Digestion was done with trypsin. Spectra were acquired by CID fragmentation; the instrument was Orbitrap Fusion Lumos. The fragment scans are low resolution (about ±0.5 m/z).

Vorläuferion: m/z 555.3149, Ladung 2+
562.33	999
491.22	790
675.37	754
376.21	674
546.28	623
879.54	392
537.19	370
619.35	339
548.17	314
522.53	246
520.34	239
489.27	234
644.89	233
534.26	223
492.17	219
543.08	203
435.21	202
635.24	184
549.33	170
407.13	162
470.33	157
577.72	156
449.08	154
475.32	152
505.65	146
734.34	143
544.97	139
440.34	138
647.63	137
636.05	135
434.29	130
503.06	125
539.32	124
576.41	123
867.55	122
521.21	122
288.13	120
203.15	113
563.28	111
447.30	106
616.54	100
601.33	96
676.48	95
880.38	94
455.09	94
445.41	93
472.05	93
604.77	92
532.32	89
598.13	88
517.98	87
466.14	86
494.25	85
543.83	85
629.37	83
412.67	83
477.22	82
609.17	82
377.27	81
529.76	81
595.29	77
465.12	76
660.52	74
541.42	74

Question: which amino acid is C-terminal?
Lysine (K)

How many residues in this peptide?
Number of residues: 8.

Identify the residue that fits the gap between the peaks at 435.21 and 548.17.
That is a gap of 112.96, so it matches leucine or isoleucine (L/I) (residue mass 113.08).

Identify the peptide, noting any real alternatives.
VMGFLADK[TMT6plex]
Chance of being right: 0.99

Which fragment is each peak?
y(3) 562.33, y(2) 491.22, y(4) 675.37, y(1) 376.21, p-H2O++ 546.28, y(6) 879.54, b(6) 619.35, b(5) 548.17, y(2) iso1 492.17, b(4) 435.21, b(7) 734.34, y(6)++ 440.34, b(3) 288.13, a(2) 203.15, y(3) iso1 563.28, b(6)-H2O 601.33, y(4) iso1 676.48, y(6) iso1 880.38, y(1) iso1 377.27

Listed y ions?
y1, y2, y3, y4 and y6.